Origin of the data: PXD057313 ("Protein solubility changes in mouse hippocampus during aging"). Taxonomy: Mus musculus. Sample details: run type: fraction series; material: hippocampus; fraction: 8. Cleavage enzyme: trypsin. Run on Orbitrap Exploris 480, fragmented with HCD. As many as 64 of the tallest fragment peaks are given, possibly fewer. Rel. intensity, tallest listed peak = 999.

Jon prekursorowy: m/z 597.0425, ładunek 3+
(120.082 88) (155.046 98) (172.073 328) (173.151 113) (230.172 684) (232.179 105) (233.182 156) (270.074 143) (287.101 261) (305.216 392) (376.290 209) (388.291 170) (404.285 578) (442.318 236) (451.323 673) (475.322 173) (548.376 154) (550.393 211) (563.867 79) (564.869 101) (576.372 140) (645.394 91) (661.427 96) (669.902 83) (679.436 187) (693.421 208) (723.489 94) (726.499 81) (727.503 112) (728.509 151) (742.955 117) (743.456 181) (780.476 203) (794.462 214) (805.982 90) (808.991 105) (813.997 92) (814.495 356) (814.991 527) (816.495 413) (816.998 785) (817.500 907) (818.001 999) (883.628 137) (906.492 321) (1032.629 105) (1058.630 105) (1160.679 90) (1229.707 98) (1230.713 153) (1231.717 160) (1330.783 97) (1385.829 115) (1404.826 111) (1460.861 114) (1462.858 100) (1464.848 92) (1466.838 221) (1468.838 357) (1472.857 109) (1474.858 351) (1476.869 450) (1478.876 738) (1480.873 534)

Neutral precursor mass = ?
The neutral mass is 1788.106 Da, from (m/z − 1.00728) × 3.

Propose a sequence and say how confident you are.
[TMTpro]-VATSQDK[TMTpro]K[TMTpro]
Est. probability: 0.99

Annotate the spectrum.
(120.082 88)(n/a) (155.046 98)(n/a) (172.073 328)(n/a) (173.151 113)(n/a) (230.172 684)(n/a) (232.179 105)(n/a) (233.182 156)(n/a) (270.074 143)(n/a) (287.101 261)(n/a) (305.216 392)(intact tag) (376.290 209)(a1) (388.291 170)(n/a) (404.285 578)(b1) (442.318 236)(y2 2+) (451.323 673)(y1) (475.322 173)(b2) (548.376 154)(a3) (550.393 211)(n/a) (563.867 79)(y4 2+) (564.869 101)(n/a) (576.372 140)(b3) (645.394 91)(b4-H2O) (661.427 96)(n/a) (669.902 83)(b7 2+) (679.436 187)(n/a) (693.421 208)(y7 2+) (723.489 94)(n/a) (726.499 81)(n/a) (727.503 112)(n/a) (728.509 151)(n/a) (742.955 117)(n/a) (743.456 181)(n/a) (780.476 203)(n/a) (794.462 214)(n/a) (805.982 90)(n/a) (808.991 105)(n/a) (813.997 92)(n/a) (814.495 356)(n/a) (814.991 527)(n/a) (816.495 413)(n/a) (816.998 785)(n/a) (817.500 907)(n/a) (818.001 999)(n/a) (883.628 137)(y2) (906.492 321)(b6) (1032.629 105)(n/a) (1058.630 105)(n/a) (1160.679 90)(n/a) (1229.707 98)(n/a) (1230.713 153)(n/a) (1231.717 160)(n/a) (1330.783 97)(n/a) (1385.829 115)(y7) (1404.826 111)(n/a) (1460.861 114)(n/a) (1462.858 100)(n/a) (1464.848 92)(n/a) (1466.838 221)(n/a) (1468.838 357)(n/a) (1472.857 109)(n/a) (1474.858 351)(n/a) (1476.869 450)(n/a) (1478.876 738)(n/a) (1480.873 534)(n/a)

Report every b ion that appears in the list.
b1, b2, b3, b6 and b7.